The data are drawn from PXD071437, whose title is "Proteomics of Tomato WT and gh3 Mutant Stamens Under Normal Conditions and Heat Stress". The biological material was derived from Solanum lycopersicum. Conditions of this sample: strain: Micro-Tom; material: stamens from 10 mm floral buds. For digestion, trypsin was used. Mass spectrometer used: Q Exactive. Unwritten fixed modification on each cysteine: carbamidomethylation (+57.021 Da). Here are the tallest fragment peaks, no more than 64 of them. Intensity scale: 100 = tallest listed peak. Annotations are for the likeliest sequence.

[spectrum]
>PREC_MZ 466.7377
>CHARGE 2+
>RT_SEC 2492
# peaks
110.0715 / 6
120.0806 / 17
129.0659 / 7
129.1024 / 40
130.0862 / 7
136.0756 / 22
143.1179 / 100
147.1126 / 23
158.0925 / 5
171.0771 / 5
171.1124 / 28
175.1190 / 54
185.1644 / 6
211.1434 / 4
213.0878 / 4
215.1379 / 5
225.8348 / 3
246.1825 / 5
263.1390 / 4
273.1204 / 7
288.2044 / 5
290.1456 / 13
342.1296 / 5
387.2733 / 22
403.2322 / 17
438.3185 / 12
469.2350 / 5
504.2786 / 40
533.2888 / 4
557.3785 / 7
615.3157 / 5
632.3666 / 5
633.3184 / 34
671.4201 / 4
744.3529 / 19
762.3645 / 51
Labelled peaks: 175.1190 (y1 +R), 290.1456 (y2 +D), 403.2322 (y3 +L), 504.2786 (y4 +T), 633.3184 (y5 +E), 762.3645 (y6 +E), 171.1124 (b2 +GL), 158.0925 (y1-17), 273.1204 (y2-17), 615.3157 (y5-18), 744.3529 (y6-18), 143.1179 (a2), 215.1379 (internal-TL)
Plausible peptides:
* GLEETLDR (99%)
Chemical formula: C38H65N11O16; Calculated mass: 931.4611 Da; Protein: glutamate synthase (NADH) (LOC101254281, A0A3Q7FKX4); Residues: 727-734; Species: Solanum lycopersicum; Precursor neutral mass: 931.461 Da; Residues whose order the peaks leave open: G1-L2